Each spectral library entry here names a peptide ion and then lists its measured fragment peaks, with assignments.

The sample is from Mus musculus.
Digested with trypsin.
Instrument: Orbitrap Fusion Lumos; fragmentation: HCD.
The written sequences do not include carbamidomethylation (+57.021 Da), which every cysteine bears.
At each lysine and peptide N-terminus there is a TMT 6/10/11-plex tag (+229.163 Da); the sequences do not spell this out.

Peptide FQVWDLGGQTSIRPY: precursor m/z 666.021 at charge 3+
230.17	999 whole tag
905.47	962 b5
505.30	787 b2
604.36	678 b3
700.41	509
529.32	487
376.28	483
178.31	451
978.50	440 y9
736.40	439 y6
799.47	405
870.52	334
638.38	332
159.09	331 imm W
601.34	308
576.37	267 a3
279.13	244 y2
248.18	243
635.35	235 y5
377.24	223 b1
230.11	211 internal QT
285.09	193
501.32	189
606.31	180
178.31	175
175.12	161
343.25	160
1051.47	159
136.08	155 imm Y
229.12	152 internal DL
201.12	147 internal SI
513.33	136
418.21	136 y3-17
548.32	134 y4
302.11	129 internal WD
921.48	127 y8
477.30	124 a2
183.15	123
864.46	122 y7
120.08	122 imm F
213.09	122
407.19	115
171.11	110 internal LG
790.44	109 b4
315.26	107
212.10	107 internal QT-18
435.23	105 y3
244.09	101
875.89	100
1018.55	100 b6
1100.98	98
733.43	97
1468.99	97
407.24	96
185.09	93
489.36	93
156.08	92
242.15	92
1067.42	92
1308.25	90
1140.67	90
503.26	88
1075.57	85 b7
1388.39	83
Certainty: confident